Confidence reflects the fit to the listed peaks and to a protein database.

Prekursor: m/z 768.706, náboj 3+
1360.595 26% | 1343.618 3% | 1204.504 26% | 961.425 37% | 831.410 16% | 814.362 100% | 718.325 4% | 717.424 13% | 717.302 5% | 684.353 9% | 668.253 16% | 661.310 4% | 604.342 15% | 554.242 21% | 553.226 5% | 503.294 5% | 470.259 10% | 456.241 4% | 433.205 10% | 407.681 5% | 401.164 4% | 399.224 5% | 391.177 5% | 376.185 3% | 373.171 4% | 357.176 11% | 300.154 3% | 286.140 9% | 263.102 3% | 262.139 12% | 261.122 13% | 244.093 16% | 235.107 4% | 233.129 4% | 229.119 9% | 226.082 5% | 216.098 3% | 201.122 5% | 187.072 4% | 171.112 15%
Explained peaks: y2 +DK 262.139 | y3 +E 391.177 | y4 +Y 554.242 | y5 +Y 717.302 | y6 +P 814.362 | y6(2+) 407.681 | y7 +F 961.425 | y9 +NE 1204.504 | y11 +GV 1360.595 | b2 +AV 171.112 | b4 +ID 399.224 | b5 +A 470.259 | b7 +VD 684.353 | b8 +F 831.410 | y3-H2O 373.171 | DA internal 187.072 | ID-CO internal 201.122 | NE-CO internal 216.098 | NE-H2O internal 226.082 | ID internal 229.119 | PY-CO internal 233.129 | DF-CO internal 235.107 | NE internal 244.093 | PY internal 261.122 | DF internal 263.102 | DAV internal 286.140 | IDA internal 300.154 | DFI internal 376.185 | DAVD internal 401.164 | AVDF internal 433.205 | PYYE internal 553.226 | PYYED internal 668.253
Interpretation: AVIDAVDFIGVNEFPYYEDK (99%)
Formula: C108H154N22O34; Share of listed intensity explained: 87%; Measured neutral mass: 2303.096 Da; Residues whose order the peaks leave open: A1-V2, I3-D4, V6-D7, G10-V11, N12-E13, D19-K20

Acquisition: Organism: Verticillium dahliae JR2. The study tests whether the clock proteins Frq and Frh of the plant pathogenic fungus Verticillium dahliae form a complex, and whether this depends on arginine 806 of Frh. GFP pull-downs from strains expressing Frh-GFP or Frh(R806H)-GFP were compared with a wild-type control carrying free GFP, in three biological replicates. Conditions of this sample: strain: JR2; material: mycelium; medium: simulated xylem medium; time: 2 days; extract: GFP pull-down eluate. For digestion, trypsin was used. Instrument: Q Exactive HF. The software merged each recognised isotope cluster into one peak at charge 1.